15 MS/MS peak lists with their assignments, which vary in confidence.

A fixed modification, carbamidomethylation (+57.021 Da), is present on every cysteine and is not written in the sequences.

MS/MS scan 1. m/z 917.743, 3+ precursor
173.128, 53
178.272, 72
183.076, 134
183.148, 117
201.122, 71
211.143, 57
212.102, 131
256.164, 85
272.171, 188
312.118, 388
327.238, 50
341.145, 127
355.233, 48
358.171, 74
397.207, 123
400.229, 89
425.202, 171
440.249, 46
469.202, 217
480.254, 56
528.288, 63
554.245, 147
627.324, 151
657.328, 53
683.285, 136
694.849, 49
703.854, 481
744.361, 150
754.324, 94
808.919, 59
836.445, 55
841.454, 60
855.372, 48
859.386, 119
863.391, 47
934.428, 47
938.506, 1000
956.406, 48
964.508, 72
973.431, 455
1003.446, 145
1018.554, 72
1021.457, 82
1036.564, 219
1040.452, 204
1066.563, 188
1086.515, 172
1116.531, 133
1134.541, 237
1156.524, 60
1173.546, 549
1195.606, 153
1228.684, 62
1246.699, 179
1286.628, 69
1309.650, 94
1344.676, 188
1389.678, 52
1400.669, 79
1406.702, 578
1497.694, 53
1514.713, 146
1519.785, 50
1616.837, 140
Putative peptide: [+42.0106]-S[+79.9663]AEIEEATNAVNNLSINDSEQQPR
How sure: secure, 99%
Mods: acetylation on the N-terminus and phosphorylation on S1; Formula: C108H176N33O49P; Monoisotopic mass: 2750.2032 Da; Intensity explained: 39%
Interpreted peaks: 183.076: b2-H3PO4, 272.171: y2, 312.118: b3-H3PO4, 358.171: ATNA internal, 400.229: y3, 425.202: b4-H3PO4, 528.288: y4, 554.245: b5-H3PO4, 657.328: y5, 683.285: b6-H3PO4, 744.361: y6, 754.324: b7-H3PO4, 855.372: b8-H3PO4, 859.386: y7, 956.406: y8-NH3, 973.431: y8, 1040.452: b10-H3PO4, 1086.515: y9, 1156.524: y10-NH3, 1173.546: y10, 1286.628: y11, 1400.669: y12, 1497.694: y13-NH3, 1514.713: y13

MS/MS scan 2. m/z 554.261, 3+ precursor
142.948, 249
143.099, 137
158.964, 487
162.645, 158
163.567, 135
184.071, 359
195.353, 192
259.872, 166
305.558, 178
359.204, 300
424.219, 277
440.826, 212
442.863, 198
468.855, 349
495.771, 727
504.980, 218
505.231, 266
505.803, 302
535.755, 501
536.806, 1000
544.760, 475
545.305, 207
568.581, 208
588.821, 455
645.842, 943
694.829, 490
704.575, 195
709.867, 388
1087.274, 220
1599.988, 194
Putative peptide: no confident match

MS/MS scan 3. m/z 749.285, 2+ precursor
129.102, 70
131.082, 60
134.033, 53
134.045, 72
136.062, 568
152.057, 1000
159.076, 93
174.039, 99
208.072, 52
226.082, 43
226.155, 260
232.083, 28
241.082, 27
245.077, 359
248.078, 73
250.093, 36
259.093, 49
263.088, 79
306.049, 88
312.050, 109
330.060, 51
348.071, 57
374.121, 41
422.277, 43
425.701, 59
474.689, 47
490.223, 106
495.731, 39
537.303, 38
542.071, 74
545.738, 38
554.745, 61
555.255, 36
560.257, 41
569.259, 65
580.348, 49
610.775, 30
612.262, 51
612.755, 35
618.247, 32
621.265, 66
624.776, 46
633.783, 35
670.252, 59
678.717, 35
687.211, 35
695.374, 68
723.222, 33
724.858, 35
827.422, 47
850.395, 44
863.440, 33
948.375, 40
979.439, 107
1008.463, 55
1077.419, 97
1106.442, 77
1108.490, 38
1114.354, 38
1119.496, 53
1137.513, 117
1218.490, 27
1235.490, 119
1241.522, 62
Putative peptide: GTPKPVDT[+79.9663]DDEED
How sure: secure, 99%
Mods: phosphorylation on T8; Formula: C57H89N14O31P; Monoisotopic mass: 1496.5556 Da; Intensity explained: 30%
Interpreted peaks: 131.082: a2, 134.045: y1, 159.076: b2, 245.077: y2-H2O, 263.088: y2, 374.121: y3-H2O, 422.277: PKPV internal, 537.303: PKPVD internal, 569.259: b11-H3PO4++, 580.348: b6, 618.247: b11++, 621.265: y11-H3PO4++, 633.783: b12-H3PO4++, 670.252: y11++, 695.374: b7, 723.222: PVDT[+79.9663]DD internal, 1008.463: b10-H3PO4, 1106.442: b10, 1114.354: y9, 1137.513: b11-H3PO4, 1235.490: b11, 1241.522: y11-H3PO4

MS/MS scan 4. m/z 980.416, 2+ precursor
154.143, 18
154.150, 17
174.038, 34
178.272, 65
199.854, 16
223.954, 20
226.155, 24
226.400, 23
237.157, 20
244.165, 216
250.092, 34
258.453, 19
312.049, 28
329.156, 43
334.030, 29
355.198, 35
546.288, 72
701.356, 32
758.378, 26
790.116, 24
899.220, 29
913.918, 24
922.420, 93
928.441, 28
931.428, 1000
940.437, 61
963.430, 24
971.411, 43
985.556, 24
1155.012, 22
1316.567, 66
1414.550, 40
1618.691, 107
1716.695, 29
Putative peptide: no reliable match

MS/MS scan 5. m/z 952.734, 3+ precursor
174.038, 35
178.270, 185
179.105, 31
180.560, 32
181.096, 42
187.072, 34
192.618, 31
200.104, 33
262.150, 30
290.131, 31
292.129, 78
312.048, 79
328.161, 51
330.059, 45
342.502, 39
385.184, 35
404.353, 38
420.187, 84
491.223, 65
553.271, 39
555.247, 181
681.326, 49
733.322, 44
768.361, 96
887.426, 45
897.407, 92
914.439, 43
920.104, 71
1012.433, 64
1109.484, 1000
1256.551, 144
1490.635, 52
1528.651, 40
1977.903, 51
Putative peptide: YQQAQNQT[+79.9663]GTQGNTFPDESQYQSR
How sure: uncertain, 60%
Also possible: YQQAQNQTGT[+79.9663]QGNTFPDESQYQSR - outside chance, 35%
The fragments leave the site open.
Interpreted peaks for the first candidate: 200.104: QA internal, 262.150: y2, 292.129: b2, 328.161: QQA internal, 420.187: b3, 491.223: b4, 553.271: y4, 555.247: y9++, 681.326: y5, 733.322: b6, 768.361: y6, 897.407: y7, 1012.433: y8, 1109.484: y9, 1256.551: y10, 1528.651: y13

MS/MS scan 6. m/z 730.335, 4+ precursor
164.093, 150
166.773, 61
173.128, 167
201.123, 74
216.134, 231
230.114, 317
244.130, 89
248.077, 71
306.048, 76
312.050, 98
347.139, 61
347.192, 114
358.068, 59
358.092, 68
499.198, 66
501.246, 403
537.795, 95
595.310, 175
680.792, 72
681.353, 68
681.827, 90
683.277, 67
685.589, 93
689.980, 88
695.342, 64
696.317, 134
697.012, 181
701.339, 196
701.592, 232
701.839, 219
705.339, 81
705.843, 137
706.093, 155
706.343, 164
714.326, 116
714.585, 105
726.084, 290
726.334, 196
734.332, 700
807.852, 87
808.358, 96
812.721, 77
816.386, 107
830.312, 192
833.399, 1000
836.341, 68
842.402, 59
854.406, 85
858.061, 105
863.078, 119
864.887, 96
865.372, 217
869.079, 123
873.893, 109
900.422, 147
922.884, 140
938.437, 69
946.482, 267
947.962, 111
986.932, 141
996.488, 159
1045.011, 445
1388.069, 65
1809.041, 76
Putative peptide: no confident match

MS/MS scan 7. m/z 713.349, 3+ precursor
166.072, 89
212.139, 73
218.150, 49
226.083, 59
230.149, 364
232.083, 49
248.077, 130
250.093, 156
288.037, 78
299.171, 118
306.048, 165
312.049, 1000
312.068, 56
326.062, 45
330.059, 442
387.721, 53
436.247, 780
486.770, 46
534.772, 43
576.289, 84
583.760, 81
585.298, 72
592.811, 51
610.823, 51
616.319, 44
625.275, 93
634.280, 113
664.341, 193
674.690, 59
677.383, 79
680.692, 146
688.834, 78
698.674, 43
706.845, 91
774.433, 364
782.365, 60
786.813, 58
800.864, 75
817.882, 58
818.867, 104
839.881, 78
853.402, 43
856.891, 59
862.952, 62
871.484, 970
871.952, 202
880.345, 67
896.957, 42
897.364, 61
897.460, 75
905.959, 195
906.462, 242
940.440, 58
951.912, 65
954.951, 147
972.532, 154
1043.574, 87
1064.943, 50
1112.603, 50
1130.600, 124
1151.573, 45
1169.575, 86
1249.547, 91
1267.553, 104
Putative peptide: TKS[+79.9663]PEQEKSATPPSSITAAK
How sure: secure, 99%
Mods: phosphorylation on S3; Formula: C87H149N24O36P; Monoisotopic mass: 2137.0304 Da; Intensity explained: 54%
Interpreted peaks: 212.139: b2-H2O, 218.150: y2, 230.149: b2, 299.171: b3-H3PO4, 387.721: y8++, 436.247: y9++, 486.770: y10++, 534.772: b10-H3PO4++, 583.760: b10++, 585.298: b11-H3PO4++, 625.275: b11-H2O++, 634.280: b11++, 677.383: y7, 680.692: precursor-H3PO4+++, 774.433: y8, 782.365: b7-H3PO4, 871.484: y9, 880.345: b7, 905.959: y18-H3PO4++, 906.462: y18-H3PO4++ isotope, 954.951: y18++, 972.532: y10, 1043.574: y11, 1112.603: y12-H2O, 1130.600: y12, 1169.575: b11-H3PO4, 1249.547: b11-H2O, 1267.553: b11

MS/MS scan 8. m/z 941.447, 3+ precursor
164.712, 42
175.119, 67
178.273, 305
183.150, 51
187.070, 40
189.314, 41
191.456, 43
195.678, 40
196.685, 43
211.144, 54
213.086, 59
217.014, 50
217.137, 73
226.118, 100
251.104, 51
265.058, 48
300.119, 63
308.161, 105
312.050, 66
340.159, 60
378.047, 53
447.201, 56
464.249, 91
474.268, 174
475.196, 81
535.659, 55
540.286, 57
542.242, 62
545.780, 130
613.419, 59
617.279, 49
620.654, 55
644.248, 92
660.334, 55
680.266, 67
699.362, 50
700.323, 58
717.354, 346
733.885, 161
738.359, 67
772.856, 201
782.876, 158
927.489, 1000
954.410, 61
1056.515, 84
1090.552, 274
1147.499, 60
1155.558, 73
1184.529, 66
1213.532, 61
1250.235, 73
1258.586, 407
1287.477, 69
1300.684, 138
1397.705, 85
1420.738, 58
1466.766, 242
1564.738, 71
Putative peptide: not identified

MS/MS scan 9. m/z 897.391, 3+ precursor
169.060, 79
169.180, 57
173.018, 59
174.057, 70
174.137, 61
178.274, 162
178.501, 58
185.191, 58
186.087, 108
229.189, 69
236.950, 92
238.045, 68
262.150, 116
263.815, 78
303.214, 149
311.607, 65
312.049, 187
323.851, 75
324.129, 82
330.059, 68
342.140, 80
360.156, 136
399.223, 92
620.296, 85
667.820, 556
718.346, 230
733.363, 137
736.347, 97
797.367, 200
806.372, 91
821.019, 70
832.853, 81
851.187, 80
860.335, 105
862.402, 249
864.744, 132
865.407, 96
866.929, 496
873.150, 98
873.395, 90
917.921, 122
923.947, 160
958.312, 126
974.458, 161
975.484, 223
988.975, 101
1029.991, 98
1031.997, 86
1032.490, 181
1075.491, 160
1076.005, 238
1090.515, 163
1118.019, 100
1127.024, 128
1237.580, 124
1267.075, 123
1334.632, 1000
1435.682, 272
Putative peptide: ANS[+79.9663]STSSENPSLTPFDIESNNDRK
How sure: uncertain, 50%
Also possible: ANSS[+79.9663]TSSENPSLTPFDIESNNDRK - outside chance, 35%; ANSST[+79.9663]SSENPSLTPFDIESNNDRK - outside chance, 10%
The fragments leave the site open.
Interpreted peaks for the first candidate: 169.060: b2-NH3, 186.087: b2, 303.214: y2, 342.140: b4-H3PO4, 360.156: PFD internal, 399.223: PSLT internal, 667.820: y11++, 718.346: y12++, 733.363: y6, 860.335: b9-H3PO4, 862.402: y7, 866.929: y15++, 923.947: y16++, 958.312: b9, 975.484: y8, 1031.997: y18++, 1032.490: y18++ isotope, 1090.515: y9, 1237.580: y10, 1334.632: y11, 1435.682: y12

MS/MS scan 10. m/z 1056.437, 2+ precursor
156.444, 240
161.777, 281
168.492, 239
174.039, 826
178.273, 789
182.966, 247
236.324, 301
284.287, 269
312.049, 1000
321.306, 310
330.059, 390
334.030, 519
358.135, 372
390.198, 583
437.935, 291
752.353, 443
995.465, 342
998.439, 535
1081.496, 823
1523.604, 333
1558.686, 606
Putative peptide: unknown

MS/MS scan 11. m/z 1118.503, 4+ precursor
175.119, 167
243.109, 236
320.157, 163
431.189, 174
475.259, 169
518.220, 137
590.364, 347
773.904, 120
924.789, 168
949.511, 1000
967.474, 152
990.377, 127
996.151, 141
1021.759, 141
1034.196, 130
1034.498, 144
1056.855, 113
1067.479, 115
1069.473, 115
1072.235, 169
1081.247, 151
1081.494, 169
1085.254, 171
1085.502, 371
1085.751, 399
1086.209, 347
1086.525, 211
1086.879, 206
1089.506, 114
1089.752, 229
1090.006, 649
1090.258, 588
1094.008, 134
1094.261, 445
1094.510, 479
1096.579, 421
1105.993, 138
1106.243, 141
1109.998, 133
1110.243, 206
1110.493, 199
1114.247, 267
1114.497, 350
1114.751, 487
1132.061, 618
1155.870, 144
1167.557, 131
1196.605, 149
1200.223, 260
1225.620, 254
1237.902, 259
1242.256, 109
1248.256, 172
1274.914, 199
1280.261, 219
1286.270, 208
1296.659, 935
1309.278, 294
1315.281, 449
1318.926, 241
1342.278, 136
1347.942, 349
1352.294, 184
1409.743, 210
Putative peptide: no peptide assigned

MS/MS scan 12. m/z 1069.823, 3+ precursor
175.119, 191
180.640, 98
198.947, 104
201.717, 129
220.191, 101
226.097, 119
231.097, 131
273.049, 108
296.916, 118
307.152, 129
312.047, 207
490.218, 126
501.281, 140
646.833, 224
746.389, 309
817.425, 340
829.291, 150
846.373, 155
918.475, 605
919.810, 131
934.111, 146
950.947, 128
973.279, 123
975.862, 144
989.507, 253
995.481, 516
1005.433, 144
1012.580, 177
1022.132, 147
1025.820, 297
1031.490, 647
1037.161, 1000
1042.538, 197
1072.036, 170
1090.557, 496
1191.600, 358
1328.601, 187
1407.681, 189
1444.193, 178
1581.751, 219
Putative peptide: unassigned

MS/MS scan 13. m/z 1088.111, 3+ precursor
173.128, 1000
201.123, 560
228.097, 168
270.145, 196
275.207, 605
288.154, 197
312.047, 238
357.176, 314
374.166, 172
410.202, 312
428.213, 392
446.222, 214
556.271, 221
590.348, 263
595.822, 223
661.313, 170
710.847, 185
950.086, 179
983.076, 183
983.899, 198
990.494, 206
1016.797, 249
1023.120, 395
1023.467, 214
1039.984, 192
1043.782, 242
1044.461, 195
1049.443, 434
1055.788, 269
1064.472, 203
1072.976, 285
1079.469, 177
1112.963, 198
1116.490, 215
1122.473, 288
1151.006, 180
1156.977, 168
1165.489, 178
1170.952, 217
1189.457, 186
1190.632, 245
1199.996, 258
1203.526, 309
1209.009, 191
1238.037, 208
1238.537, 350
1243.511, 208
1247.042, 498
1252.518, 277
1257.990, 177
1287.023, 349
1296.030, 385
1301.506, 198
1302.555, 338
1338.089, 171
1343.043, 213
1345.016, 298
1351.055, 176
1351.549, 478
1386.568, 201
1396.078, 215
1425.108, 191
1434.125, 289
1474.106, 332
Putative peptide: unassigned

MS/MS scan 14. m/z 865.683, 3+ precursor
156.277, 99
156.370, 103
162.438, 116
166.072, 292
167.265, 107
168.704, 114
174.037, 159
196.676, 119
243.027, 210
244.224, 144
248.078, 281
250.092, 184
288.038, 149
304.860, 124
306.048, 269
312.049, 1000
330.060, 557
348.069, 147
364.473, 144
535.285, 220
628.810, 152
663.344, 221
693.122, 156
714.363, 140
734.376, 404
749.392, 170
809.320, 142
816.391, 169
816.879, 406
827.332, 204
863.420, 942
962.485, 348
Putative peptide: no confident match

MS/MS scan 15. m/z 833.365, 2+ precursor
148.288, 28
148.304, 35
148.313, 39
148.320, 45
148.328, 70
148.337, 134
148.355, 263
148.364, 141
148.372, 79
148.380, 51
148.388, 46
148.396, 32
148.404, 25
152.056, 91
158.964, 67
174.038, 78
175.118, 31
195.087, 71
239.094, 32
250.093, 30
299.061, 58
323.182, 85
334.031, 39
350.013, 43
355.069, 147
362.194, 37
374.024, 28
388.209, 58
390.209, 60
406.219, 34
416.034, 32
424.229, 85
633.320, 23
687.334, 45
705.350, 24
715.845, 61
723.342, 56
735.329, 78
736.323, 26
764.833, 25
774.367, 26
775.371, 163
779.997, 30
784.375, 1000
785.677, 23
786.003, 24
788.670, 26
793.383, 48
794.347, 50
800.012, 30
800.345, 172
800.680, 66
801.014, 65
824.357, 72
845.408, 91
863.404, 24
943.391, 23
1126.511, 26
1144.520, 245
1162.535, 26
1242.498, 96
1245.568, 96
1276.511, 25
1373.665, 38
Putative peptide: HGKTPSDAS[+79.9663]ISDQSR
How sure: favoured, 80%
Also possible: HGKTPSDASIS[+79.9663]DQSR - outside chance, 20%
The fragments leave the site open.
Interpreted peaks for the first candidate: 175.118: y1, 195.087: b2, 323.182: b3, 390.209: y3, 406.219: b4-H2O, 424.229: b4, 687.334: y6-H2O, 705.350: y6, 715.845: y14-H3PO4++, 723.342: b7, 736.323: y13++, 764.833: y14++, 774.367: y7-H3PO4, 784.375: precursor-H3PO4++, 824.357: precursor-H2O++, 845.408: y8-H3PO4, 863.404: b9-H3PO4, 943.391: y8, 1144.520: y11-H3PO4, 1242.498: y11, 1245.568: y12-H3PO4, 1276.511: b12, 1373.665: y13-H3PO4

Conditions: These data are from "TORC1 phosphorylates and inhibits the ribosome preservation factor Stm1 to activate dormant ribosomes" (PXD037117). Species in the dataset: Saccharomyces cerevisiae and Homo sapiens. Spectra were acquired on Orbitrap Fusion Lumos.